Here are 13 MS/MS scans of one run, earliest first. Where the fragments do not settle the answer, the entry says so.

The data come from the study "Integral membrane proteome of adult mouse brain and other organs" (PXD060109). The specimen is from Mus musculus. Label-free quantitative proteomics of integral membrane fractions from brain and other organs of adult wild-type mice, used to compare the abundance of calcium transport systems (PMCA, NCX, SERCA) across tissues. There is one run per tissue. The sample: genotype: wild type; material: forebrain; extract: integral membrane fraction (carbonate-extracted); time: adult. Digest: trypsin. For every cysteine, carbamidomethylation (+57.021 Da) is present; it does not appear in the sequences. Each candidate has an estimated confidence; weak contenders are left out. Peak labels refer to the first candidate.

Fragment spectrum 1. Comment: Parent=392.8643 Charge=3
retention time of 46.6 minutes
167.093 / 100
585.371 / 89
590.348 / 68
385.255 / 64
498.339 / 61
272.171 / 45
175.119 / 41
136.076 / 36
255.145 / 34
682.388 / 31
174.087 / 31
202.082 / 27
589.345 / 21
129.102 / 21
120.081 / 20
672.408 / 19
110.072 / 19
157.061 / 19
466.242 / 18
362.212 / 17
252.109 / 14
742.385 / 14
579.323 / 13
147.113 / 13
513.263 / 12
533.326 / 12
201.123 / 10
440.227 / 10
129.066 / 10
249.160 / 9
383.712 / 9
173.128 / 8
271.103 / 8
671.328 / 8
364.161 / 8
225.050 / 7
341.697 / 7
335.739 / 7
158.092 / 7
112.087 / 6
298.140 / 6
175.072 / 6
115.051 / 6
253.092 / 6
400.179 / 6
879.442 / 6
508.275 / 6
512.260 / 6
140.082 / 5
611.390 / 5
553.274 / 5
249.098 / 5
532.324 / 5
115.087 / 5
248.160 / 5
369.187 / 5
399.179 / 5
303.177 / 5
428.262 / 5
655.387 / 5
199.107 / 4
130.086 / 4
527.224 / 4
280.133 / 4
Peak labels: {"y1+ +R": 175.12, "y2+ +Q": 303.18, "y3+ +Y": 466.24, "y4+ +L": 579.32, "y5+ +Y": 742.39, "y6+ +H": 879.44, "y6++": 440.23, "y8++ +PE": 553.27, "y8+++": 369.19, "b3+ +APE": 298.14, "y1-NH3+": 158.09, "b3-H2O+": 280.13, "imm H": 110.07, "imm R-NH3": 112.09, "imm Y": 136.08}
Rank 1: APEHYLYQR
Est. probability: 0.99

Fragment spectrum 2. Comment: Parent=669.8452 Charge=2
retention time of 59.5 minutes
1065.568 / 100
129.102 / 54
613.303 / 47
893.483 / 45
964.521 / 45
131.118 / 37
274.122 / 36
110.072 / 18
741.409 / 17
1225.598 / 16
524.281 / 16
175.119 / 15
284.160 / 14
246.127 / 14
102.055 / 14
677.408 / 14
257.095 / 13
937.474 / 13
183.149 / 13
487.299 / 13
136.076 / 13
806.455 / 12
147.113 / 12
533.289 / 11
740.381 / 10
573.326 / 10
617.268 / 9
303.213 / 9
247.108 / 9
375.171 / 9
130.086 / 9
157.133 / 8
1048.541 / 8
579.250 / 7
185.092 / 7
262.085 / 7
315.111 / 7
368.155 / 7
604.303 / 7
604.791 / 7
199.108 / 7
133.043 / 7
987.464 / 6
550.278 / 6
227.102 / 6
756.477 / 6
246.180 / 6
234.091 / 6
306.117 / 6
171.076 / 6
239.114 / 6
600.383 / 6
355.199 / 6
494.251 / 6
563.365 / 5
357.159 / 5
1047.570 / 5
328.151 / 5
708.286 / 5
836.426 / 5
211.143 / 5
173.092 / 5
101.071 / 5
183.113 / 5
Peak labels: -
Rank 1: none found

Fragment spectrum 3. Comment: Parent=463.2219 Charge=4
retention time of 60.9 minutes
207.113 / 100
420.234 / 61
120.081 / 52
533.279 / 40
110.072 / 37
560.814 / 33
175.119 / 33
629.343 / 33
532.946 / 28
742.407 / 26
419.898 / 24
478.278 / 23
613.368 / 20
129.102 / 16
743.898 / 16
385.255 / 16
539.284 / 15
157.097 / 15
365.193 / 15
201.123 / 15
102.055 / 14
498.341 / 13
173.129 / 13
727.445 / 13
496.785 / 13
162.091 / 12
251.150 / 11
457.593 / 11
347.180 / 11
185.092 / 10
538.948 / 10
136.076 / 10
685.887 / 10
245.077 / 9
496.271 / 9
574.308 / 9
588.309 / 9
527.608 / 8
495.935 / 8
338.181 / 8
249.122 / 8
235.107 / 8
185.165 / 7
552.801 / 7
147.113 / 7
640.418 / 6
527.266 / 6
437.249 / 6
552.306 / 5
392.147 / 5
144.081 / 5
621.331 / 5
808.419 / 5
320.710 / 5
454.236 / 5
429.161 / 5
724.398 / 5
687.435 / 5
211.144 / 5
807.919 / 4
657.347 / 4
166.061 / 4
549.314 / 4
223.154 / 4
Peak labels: {"y1+ +R": 175.12, "y2+ +Y": 338.18, "y3+ +V": 437.25, "y4+ +H": 574.31, "b2+ +HL": 251.15, "b3+ +N": 365.19, "b4+ +L": 478.28, "b5+ +A": 549.31, "y5-CH4SO+": 657.35, "b3-H2O+": 347.18, "a2+": 223.15, "imm E": 102.06, "imm H": 110.07, "imm Y": 136.08}
Rank 1: HLNLAENSSYM(+15.99)HVYR
Est. probability: 0.99

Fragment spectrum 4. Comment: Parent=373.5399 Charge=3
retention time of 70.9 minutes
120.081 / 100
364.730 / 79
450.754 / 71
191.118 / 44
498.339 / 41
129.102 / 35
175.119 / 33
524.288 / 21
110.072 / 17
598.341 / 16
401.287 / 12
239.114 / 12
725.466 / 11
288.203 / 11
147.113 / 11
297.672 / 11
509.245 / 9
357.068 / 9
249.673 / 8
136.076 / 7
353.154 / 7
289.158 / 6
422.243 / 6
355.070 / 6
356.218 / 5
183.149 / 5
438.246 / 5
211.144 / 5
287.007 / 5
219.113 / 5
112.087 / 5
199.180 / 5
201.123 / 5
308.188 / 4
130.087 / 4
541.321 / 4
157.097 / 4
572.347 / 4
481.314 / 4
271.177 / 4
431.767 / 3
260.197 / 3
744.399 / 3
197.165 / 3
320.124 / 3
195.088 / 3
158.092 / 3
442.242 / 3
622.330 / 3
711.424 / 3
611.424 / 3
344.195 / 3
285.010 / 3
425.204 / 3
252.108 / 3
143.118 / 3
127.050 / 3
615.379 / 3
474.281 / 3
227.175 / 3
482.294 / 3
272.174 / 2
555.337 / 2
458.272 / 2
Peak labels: {"y1+ +R": 175.12, "y5++": 308.19, "y6++ +L": 364.73, "y7++ +D": 422.24, "y8++ +G": 450.75, "y9++ +F": 524.29, "b2+ +AF": 219.11, "y1-NH3+": 158.09, "y4-NH3+": 541.32, "y5-NH3+": 598.34, "y6-NH3+": 711.42, "y6-NH3++": 356.22, "y8-NH3++": 442.24, "a2+": 191.12, "int. FGD": 320.12, "imm R-NH3": 112.09, "imm F": 120.08}
Rank 1: AFGDLGNLRR
Est. probability: 0.98
Probable co-eluting peptide: GVTHNIPLLR, 3+, precursor 373.89. Ions: b2+ 157.10, y2+ 288.20, y3+ 401.29, y4+ 498.34, b5+ 509.25, y5+ 611.42, b6+ 622.33, y6+ 725.47

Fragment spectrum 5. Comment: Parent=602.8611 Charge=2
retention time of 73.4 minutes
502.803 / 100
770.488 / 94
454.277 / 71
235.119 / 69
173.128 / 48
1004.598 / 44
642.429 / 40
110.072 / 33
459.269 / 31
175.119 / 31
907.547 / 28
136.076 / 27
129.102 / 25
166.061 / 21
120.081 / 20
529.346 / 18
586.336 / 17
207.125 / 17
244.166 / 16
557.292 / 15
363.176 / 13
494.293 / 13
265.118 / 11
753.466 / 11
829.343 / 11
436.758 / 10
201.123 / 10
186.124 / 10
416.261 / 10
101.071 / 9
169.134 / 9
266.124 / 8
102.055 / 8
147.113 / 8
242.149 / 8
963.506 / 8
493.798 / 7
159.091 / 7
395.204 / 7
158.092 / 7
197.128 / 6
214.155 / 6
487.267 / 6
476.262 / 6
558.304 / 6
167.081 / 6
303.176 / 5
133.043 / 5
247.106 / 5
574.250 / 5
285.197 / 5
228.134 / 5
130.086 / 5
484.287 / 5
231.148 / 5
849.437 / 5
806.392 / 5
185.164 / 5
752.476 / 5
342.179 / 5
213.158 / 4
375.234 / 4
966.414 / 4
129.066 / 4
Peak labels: {"y1+ +R": 175.12, "y2+ +Q": 303.18, "y3+ +L": 416.26, "y4+ +L": 529.35, "y5+ +L": 642.43, "y6+ +Q": 770.49, "y7+ +H": 907.55, "y7++": 454.28, "y8+ +P": 1004.60, "y8++": 502.80, "b2+ +SL": 201.12, "y1-NH3+": 158.09, "y6-NH3+": 753.47, "y8-NH3++": 494.29, "a2+": 173.13, "int. PH-CO": 207.13, "int. QL-CO": 214.16, "int. PH": 235.12, "int. QL": 242.15, "int. HQ": 266.12, "int. PHQ": 363.18, "int. LPHQ": 476.26, "imm Q": 101.07, "imm H": 110.07}
Rank 1: SLPHQLLLQR
Est. probability: 0.99

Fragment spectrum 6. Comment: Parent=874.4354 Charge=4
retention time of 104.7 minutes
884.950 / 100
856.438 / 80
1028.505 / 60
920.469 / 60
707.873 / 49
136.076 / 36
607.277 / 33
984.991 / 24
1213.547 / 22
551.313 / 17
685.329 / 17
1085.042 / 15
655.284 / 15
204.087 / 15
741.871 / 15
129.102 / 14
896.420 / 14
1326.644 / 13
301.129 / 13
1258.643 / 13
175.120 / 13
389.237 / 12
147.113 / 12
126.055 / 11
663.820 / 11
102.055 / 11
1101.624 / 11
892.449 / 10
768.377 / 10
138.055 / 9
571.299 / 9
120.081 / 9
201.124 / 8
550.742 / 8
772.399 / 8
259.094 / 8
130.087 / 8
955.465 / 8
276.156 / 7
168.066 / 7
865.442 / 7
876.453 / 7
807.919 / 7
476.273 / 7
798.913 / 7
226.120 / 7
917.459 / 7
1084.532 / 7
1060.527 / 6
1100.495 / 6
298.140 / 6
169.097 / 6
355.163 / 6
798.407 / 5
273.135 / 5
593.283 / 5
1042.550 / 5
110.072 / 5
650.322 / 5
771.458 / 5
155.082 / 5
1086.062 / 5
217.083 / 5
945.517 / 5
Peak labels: {"y1+ +R": 175.12, "y11+": 1101.62, "y11++": 551.31, "y14++ +PTD": 707.87, "y15++ +E": 772.40, "y16++ +A": 807.92, "y17++ +P": 856.44, "y17+++": 571.30, "y18++ +G": 884.95, "y19++ +A": 920.47, "y20++ +E": 984.99, "y21++ +S": 1028.51, "y22++ +L": 1085.04, "b9+": 955.47, "b11+ +EE": 1213.55, "b11++": 607.28, "b12+ +L": 1326.64, "b12++": 663.82, "y16-H2O++": 798.91, "int. GP": 155.08, "int. PA": 169.10, "int. LS": 201.12, "int. SE": 217.08, "int. AGP": 226.12, "int. EE": 259.09, "int. PAE": 298.14, "int. EAGP": 355.16, "imm E": 102.06, "imm H": 110.07, "imm Y": 136.08}
Rank 1: LPHNATTGYEELLSEAGPAEPTDSSGALQGGLRR
Est. probability: 0.90

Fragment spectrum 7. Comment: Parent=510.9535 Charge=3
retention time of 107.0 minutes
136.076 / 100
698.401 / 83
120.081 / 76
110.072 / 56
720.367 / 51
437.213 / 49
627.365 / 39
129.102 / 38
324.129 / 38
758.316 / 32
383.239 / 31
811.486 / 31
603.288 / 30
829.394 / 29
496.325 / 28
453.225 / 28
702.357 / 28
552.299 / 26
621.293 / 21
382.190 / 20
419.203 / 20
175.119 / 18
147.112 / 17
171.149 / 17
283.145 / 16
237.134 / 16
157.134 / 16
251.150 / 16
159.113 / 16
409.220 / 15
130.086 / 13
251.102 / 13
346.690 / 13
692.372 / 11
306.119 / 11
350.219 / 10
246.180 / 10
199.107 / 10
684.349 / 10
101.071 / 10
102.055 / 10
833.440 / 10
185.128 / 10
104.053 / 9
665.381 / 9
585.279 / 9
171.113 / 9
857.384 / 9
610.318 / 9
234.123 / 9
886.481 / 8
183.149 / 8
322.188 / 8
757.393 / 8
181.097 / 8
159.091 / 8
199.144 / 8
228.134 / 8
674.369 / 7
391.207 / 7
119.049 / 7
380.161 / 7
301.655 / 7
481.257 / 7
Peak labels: {"y1+ +K": 147.11, "y2+ +V": 246.18, "y3+ +H": 383.24, "y4+ +I": 496.33, "y5+ +M": 627.37, "y6+ +A": 698.40, "y7+ +L": 811.49, "b3+ +EGH": 324.13, "b4+ +L": 437.21, "b6+ +PS": 621.29, "b7+ +V": 720.37, "b8+ +L": 833.44, "y1-H2O+": 129.10, "y1-NH3+": 130.09, "b3-H2O+": 306.12, "b4-H2O+": 419.20, "b6-H2O+": 603.29, "b7-H2O+": 702.36, "b9-H2O+": 886.48, "a1+": 102.06, "a4+": 409.22, "a7+": 692.37, "int. LA-CO": 157.13, "int. LA": 185.13, "int. HV": 237.13, "int. HL": 251.15, "int. IHV": 350.22, "int. MIH": 382.19, "int. AMIH": 453.23, "int. MIHV": 481.26, "imm M": 104.05, "imm H": 110.07}
Rank 1: EGHLPSVLAMIHVK
Est. probability: 0.99

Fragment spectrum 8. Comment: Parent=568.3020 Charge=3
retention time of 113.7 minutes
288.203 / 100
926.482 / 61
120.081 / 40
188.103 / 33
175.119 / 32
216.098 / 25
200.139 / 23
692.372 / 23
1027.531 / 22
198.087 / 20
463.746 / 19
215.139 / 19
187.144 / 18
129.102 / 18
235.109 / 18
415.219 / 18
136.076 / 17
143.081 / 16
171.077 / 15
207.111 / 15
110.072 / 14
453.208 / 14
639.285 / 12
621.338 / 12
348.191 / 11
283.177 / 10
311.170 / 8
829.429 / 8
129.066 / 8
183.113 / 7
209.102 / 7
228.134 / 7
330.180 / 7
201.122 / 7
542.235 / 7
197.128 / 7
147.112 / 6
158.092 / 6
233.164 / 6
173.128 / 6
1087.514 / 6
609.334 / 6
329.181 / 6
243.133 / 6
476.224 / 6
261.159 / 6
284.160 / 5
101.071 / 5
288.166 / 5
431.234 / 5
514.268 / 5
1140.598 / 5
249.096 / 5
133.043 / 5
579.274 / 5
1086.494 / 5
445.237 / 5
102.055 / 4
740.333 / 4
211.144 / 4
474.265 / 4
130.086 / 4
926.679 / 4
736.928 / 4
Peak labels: {"y1+ +R": 175.12, "y2+ +L": 288.20, "y4+ +AD": 474.27, "y5+ +F": 621.34, "y5++": 311.17, "y6+ +A": 692.37, "y7+ +H": 829.43, "y7++": 415.22, "y8+ +P": 926.48, "y8++": 463.75, "y9+ +T": 1027.53, "y9++": 514.27, "b2+ +NT": 216.10, "b3+ +I": 329.18, "y1-NH3+": 158.09, "b2-H2O+": 198.09, "a2+": 188.10, "int. IS-CO": 173.13, "int. IS-H2O": 183.11, "int. TI-CO": 187.14, "int. TI-H2O": 197.13, "int. IS": 201.12, "int. SF-CO": 207.11, "int. HA": 209.10, "int. TI": 215.14, "int. FI-CO": 233.16, "int. SF": 235.11, "int. FI": 261.16, "int. ISF-H2O": 330.18, "int. ISF": 348.19, "int. PHAFAD": 639.29, "imm H": 110.07, "imm F": 120.08}
Rank 1: NTISFITPHAFADLR
Est. probability: 0.99

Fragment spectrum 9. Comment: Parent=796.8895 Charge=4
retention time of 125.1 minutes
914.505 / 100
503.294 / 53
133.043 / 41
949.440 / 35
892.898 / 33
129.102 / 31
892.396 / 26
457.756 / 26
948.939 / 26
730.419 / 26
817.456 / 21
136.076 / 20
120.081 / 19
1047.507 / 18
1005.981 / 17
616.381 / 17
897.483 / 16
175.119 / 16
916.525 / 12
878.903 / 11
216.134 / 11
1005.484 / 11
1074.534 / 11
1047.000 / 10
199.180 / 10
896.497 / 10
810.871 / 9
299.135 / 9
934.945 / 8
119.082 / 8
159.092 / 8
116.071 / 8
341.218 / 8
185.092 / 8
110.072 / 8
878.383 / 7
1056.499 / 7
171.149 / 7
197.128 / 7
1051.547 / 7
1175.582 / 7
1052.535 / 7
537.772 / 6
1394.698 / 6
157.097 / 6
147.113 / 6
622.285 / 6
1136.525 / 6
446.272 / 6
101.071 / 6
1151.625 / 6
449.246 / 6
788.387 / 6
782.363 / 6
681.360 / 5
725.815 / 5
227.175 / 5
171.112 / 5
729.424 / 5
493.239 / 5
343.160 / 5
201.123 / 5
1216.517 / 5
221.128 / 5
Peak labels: {"y1+ +R": 175.12, "y4+ +TGL": 446.27, "y5+ +G": 503.29, "y6+ +L": 616.38, "y7+ +N": 730.42, "y8+ +S": 817.46, "y9+ +P": 914.51, "y9++": 457.76, "y10+ +C": 1074.53, "y10++": 537.77, "y11+ +T": 1175.58, "b2+ +SK": 216.13, "b4+ +NY": 493.24, "b5+ +E": 622.29, "b9+": 1216.52, "b11++ +PH": 725.82, "b12++ +L": 782.36, "b13++ +G": 810.87, "b14++ +Y": 892.40, "b15++ +I": 948.94, "b16++ +L": 1005.48, "y9-H2O+": 896.50, "y9-NH3+": 897.48, "y9-NH3++": 449.25, "b17-H2O++": 1047.00, "b17-NH3++": 1047.51, "int. PS-CO": 157.10, "int. LG": 171.11, "int. PS": 185.09, "int. IL-CO": 199.18, "int. IL": 227.18, "int. PSN": 299.14, "imm H": 110.07, "imm F": 120.08, "imm C(cam)": 133.04, "imm Y": 136.08, "imm W": 159.09, "b14++ M+1": 892.90, "b15++ M+1": 949.44, "b16++ M+1": 1005.98}
Rank 1: SKNYEFM(+15.99)WNPHLGYILTCPSNLGTGLR
Est. probability: 0.99

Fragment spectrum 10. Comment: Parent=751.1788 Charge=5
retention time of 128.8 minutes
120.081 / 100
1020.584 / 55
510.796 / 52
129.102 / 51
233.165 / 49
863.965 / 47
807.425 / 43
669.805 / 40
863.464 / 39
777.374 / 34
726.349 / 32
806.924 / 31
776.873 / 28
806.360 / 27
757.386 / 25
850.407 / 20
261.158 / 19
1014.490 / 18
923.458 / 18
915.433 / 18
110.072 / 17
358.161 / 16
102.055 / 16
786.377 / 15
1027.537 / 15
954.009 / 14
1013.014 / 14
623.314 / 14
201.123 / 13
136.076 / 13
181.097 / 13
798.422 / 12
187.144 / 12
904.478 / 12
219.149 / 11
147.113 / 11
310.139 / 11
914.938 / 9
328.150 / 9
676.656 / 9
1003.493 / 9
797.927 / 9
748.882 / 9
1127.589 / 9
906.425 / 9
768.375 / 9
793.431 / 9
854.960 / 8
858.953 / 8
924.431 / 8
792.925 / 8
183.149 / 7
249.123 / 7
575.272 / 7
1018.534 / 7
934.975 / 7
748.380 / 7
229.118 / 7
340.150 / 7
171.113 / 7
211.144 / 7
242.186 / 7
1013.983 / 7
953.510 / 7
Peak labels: {"y1+ +K": 147.11, "y2+ +N": 261.16, "y6+": 623.31, "y7+ +Y": 786.38, "y12++": 669.81, "y13++ +L": 726.35, "y14++ +T": 776.87, "y15++ +F": 850.41, "y16++ +E": 914.94, "y18++ +PT": 1013.98, "b2+ +EV": 229.12, "b3+ +E": 358.16, "b13++": 757.39, "b14++ +V": 806.92, "b15++ +L": 863.46, "y1-H2O+": 129.10, "y7-H2O+": 768.38, "y10-NH3++": 575.27, "b3-H2O+": 340.15, "b13-H2O++": 748.38, "b13-NH3++": 748.88, "b17-H2O++": 953.51, "b17-NH3++": 954.01, "a1+": 102.06, "a2+": 201.12, "int. LG": 171.11, "int. LP-CO": 183.15, "int. LP": 211.14, "int. LK": 242.19, "int. FT": 249.12, "int. PTE-H2O": 310.14, "int. PTE": 328.15, "imm H": 110.07, "imm F": 120.08, "imm Y": 136.08, "y14++ M+1": 777.37, "b14++ M+1": 807.43, "b15++ M+1": 863.97, "y16++ M+1": 915.43}
Rank 1: EVELKPYIAAHFDVLPTEFTLGDDKHYGGFTNK
Est. probability: 0.90

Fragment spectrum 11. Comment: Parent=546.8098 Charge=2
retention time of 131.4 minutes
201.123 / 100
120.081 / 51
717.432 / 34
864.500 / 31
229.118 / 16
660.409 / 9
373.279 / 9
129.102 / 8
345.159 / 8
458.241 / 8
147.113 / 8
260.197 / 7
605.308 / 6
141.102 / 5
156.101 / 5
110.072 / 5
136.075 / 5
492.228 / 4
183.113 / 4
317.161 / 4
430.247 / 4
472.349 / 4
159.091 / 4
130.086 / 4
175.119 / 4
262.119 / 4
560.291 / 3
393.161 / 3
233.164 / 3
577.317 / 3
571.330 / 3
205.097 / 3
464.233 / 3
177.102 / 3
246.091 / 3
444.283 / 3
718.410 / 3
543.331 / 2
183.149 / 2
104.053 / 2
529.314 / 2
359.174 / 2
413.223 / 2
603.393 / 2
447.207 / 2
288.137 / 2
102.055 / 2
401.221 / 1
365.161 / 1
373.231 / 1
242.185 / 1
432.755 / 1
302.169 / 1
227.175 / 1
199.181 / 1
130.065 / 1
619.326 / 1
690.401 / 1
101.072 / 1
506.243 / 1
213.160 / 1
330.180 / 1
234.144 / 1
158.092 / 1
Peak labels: {"y1+ +K": 147.11, "y2+ +L": 260.20, "y3+ +L": 373.28, "y4+ +V": 472.35, "y5+ +M": 603.39, "y6+ +G": 660.41, "y7+ +G": 717.43, "y8+ +F": 864.50, "y8++": 432.76, "b2+ +DI": 229.12, "y1-H2O+": 129.10, "y1-NH3+": 130.09, "y2-H2O+": 242.19, "a2+": 201.12, "int. FG-CO": 177.10, "int. LL-CO": 199.18, "int. FG": 205.10, "int. VL": 213.16, "int. LL": 227.18, "int. GGM": 246.09, "int. FGG": 262.12, "int. GMV": 288.14, "int. GGMV": 345.16, "int. FGGM": 393.16, "int. GMVL": 401.22, "imm M": 104.05, "imm F": 120.08}
Rank 1: DIFGGMVLLK
Est. probability: 0.99

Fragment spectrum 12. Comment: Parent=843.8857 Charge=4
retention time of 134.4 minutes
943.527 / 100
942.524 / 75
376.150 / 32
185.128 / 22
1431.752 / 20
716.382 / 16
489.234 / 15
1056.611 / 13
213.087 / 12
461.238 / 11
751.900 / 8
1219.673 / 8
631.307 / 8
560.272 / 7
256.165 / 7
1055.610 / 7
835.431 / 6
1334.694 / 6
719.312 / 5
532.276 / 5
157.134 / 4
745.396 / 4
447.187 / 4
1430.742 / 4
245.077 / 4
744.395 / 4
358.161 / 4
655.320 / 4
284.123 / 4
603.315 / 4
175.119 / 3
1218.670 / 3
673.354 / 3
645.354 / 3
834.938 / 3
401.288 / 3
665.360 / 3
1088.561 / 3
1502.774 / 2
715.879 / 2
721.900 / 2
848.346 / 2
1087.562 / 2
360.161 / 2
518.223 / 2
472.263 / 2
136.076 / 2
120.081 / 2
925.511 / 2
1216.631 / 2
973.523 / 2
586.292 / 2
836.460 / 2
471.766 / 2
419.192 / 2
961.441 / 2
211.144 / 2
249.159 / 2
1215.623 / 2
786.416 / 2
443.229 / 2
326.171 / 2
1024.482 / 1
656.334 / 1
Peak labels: {"y1+ +R": 175.12, "y6+": 719.31, "y6++": 360.16, "y7+ +E": 848.35, "y8+ +L": 961.44, "b8+": 1024.48, "y6-CH4SO+": 655.32, "imm F": 120.08}
Rank 1: KTQQFFDEMADPDLLEESSSLLEPNEM(+15.99)GR
Est. probability: 0.60
Probable co-eluting peptide: IAAPDYIPTVEDILR, 2+, precursor 843.46. Ions: b2+ 185.13, b3+ 256.17, y3+ 401.29, b6+ 631.31, y5+ 645.35, b7+ 744.40, y8+ 942.52, y9+ 1055.61, y10+ 1218.67

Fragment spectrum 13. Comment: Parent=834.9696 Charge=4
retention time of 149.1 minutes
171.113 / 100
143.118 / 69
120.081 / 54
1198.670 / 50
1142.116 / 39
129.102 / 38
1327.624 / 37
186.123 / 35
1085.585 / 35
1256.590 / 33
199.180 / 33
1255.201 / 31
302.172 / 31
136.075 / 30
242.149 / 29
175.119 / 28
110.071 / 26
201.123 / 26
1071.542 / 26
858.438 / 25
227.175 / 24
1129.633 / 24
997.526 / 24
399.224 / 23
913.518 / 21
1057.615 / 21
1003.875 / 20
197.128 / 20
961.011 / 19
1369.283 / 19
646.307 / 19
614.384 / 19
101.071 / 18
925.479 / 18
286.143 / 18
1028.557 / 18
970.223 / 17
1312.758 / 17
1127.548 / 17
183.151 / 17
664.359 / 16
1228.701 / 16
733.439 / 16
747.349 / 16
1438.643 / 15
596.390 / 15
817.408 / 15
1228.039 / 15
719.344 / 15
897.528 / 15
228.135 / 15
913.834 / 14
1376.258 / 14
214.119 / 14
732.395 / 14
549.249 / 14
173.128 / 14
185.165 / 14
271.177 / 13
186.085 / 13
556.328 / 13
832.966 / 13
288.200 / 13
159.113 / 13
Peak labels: {"y5+": 596.39, "y6+ +H": 733.44, "y14++": 832.97, "y18++": 1085.59, "y19++ +L": 1142.12, "y20++ +L": 1198.67, "y21++ +L": 1255.20, "y23++ +DL": 1369.28, "b2+ +VA": 171.11, "b3+ +A": 242.15, "y1-H2O+": 129.10, "a2+": 143.12, "int. GIDL": 399.22, "imm H": 110.07, "imm F": 120.08, "imm Y": 136.08}
Rank 1: VAASTGIDLLLLDDFKLVINDLTYHVRPPK
Est. probability: 0.90